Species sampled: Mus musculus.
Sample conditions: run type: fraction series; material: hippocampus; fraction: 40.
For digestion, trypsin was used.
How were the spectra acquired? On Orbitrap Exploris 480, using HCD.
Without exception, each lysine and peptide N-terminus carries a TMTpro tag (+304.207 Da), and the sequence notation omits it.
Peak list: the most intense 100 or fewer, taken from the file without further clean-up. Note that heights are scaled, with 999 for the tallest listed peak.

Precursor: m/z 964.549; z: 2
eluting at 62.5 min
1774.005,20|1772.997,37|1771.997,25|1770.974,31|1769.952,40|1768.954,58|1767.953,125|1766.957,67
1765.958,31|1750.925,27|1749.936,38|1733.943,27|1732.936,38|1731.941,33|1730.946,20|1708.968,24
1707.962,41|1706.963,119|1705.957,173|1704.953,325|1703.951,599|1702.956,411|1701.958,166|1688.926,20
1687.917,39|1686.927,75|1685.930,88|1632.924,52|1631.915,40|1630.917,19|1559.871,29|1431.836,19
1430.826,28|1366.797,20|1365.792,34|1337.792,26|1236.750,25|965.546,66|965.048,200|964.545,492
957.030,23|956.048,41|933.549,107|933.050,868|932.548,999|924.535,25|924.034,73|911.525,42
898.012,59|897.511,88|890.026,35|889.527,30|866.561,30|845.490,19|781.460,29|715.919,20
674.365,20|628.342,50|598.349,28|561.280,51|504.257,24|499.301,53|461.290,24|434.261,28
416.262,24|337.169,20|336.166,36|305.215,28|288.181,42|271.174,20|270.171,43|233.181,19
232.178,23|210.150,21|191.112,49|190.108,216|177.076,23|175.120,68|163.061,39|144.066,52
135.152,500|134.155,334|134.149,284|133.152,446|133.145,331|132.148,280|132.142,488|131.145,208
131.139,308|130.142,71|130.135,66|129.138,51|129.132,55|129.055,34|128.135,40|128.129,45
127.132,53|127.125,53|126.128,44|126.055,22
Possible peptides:
* EKLQEEM[Oxidation]LQR | fairly high, 90%
PTMs: oxidation on M7
Monoisotopic mass: 1927.0694 Da
Cleavages seen: 6 of 9
From protein: Vimentin (Vim, P20152)
Organism: Mus musculus
Explained peaks: 126.13: reporter ion | 127.13: reporter ion | 127.13: reporter ion | 128.13: reporter ion | 128.14: reporter ion | 129.13: reporter ion | 129.14: reporter ion | 130.14: reporter ion | 130.14: reporter ion | 131.14: reporter ion | 131.15: reporter ion | 132.14: reporter ion | 132.15: reporter ion | 133.15: reporter ion | 133.15: reporter ion | 134.15: reporter ion | 134.16: reporter ion | 135.15: reporter ion | 175.12: y1 | 305.22: cleaved tag | 416.26: y3 | 434.26: b1 | 499.30: y4-CH4SO | 628.34: y5-CH4SO | 866.56: b2 | 932.55: parent-CH4SO++ | 933.05: parent-CH4SO++ isotope | 933.55: parent-CH4SO++ 2nd isotope | 964.55: parent++ | 965.05: parent++ isotope | 965.55: parent++ 2nd isotope | 1236.75: b5 | 1337.79: a6 | 1365.79: b6 | 1366.80: b6 isotope | 1430.83: y9-CH4SO | 1431.84: y9-CH4SO isotope